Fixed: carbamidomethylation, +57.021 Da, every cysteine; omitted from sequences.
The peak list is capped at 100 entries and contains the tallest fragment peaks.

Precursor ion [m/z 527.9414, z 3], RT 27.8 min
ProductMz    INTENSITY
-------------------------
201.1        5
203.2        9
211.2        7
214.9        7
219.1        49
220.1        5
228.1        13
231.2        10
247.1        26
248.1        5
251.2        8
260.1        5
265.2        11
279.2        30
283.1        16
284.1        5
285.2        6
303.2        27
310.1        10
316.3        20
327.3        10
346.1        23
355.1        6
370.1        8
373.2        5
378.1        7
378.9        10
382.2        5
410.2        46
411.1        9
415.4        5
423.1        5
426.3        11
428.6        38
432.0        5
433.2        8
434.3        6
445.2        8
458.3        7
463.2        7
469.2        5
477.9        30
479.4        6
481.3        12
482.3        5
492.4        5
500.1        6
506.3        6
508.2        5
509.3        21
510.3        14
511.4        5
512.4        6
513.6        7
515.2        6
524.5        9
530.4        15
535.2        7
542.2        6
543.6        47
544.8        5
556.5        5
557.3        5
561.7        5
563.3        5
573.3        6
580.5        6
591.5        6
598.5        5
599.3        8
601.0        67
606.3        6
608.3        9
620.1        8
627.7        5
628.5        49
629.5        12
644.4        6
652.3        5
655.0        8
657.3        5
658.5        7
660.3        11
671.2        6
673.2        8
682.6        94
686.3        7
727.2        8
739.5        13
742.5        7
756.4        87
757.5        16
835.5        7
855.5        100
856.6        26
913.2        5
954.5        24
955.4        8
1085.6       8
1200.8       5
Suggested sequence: AFYDMVVQVPEKR
Est. probability: 99%
Not ruled out: none found
Modified residues: none
Molecular formula: C72H112N18O20S
Mass error: +0.2 ppm
Intensity explained: 52%
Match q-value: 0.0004
Source protein: Ectonucleotide pyrophosphatase/phosphodiesterase family member 6 (CELE_T03G6.3, Q22129)
Species: Caenorhabditis elegans
Neutral mass: 1580.802 Da
Order not fixed by the main ion series: A1-F2, M5-V6, P10-E11, K12-R13
Interpreted peaks:
201.1,b2-H2O
219.1,b2
265.2,y4++
285.2,y2-H2O
303.2,y2
378.9,y6++
382.2,b3
428.6,y7++
477.9,y8++ or b8++
543.6,y9++
601.0,y10++
628.5,y5
629.5,y5 13C
682.6,y11++
739.5,y6-NH3
756.4,y6
757.5,y6 13C
855.5,y7
856.6,y7 13C
954.5,b8
955.4,b8 13C
1085.6,y9
1200.8,y10

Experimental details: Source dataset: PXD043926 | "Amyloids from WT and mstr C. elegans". The sample was taken from Caenorhabditis elegans. Young adult worms homogenized in NP-40 lysis buffer, Benzonase-treated; insoluble pellet washed, amyloids recovered in water washes and salted out with 200 mM NaCl; trypsin and chymotrypsin digestion; Orbitrap Fusion Lumos LC-MS/MS. Experimental condition: strain: N2; genotype: wild type; material: whole worms; time: young adult; extract: amyloid enrichment (water-recovered, NaCl-precipitated insoluble fraction). Enzymatic digestion was performed using trypsin. Setup: Orbitrap Fusion Lumos, HCD. Expect fragment mass errors of up to 0.5 m/z.